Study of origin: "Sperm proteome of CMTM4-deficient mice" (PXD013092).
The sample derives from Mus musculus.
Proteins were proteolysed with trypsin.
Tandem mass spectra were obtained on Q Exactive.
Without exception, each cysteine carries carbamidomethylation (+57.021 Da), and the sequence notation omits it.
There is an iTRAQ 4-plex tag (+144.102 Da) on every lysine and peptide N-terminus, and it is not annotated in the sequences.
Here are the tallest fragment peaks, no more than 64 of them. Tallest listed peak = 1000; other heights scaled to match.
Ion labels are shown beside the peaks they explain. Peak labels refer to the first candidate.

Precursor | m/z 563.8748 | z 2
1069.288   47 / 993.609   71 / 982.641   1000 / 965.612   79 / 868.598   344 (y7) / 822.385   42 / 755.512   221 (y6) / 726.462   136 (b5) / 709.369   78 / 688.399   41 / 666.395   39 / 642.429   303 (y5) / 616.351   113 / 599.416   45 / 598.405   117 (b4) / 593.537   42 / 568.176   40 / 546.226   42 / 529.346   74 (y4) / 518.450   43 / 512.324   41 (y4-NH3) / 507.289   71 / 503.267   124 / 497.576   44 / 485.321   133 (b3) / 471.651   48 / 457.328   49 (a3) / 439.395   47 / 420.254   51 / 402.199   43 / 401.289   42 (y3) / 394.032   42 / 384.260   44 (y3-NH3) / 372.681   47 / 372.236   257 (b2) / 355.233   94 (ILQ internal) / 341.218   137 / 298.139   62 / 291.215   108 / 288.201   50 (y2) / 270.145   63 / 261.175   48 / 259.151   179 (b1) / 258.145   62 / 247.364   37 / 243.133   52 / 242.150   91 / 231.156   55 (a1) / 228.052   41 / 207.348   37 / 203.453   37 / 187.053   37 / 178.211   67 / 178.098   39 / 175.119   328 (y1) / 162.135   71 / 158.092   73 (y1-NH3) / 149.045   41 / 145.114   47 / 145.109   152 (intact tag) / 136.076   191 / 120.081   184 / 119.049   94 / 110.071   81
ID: NLILQLLR [almost certain, 99%]
Monoisotopic mass: 1125.7356 Da | Precursor mass error: -0.5 ppm | Intensity explained: 41% | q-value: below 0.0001 | Protein: Testis-specific serine/threonine-protein kinase 4 (Tssk4, Q9D411) | Protein positions: 269-276 | Order taken from the database: none